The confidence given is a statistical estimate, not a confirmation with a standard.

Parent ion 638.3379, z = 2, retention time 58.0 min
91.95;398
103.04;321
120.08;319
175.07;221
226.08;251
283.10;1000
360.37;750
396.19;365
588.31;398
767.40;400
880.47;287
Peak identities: 767.40 (y7+), 226.08 (b2+ +(pyro)-QN), 283.10 (b3+ +G), 396.19 (b4+ +L), 175.07 (SS internal), 120.08 (Imm-F)
First choice: (pyro)-QNGLIFVESSAK [highly likely]
Monoisotopic mass: 1274.6507 Da | Explained intensity: 54% | Bond coverage: 4 of 11

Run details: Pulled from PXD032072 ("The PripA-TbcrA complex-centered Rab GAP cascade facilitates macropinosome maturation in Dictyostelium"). organism=Dictyostelium discoideum. Proteins were digested with trypsin. Run on Q Exactive, fragmented with HCD.